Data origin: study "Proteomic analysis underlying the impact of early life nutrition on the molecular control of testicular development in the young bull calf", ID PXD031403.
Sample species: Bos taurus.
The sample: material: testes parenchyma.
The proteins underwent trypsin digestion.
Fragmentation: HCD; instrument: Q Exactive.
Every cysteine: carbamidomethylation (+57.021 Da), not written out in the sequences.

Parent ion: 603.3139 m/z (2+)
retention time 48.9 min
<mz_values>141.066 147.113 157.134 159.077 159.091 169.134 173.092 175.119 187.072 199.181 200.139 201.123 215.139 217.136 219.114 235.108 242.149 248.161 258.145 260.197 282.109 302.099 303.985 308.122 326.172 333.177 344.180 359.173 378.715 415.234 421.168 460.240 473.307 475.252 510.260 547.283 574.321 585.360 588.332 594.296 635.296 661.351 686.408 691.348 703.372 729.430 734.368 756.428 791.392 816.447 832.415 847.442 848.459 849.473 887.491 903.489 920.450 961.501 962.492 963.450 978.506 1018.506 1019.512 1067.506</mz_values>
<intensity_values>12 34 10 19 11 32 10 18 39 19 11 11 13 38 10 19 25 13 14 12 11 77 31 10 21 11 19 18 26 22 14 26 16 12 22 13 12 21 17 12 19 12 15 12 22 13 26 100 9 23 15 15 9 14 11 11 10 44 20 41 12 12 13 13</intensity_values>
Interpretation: LMNLVNSTEGK
Confidence in the match: 98%
Formula: C50H88N14O18S
Monoisotopic mass: 1204.6122 Da
Mass error: +0.9 ppm
Cleavages seen: 6 of 10
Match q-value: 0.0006
Order taken from the database: L1-M2, N6-T8, E9-G10
Marked peaks: 147.11 is y1; 333.18 is y3; 635.30 is y6; 734.37 is y7; 847.44 is y8; 961.50 is y9; 359.17 is b3; 217.14 is a2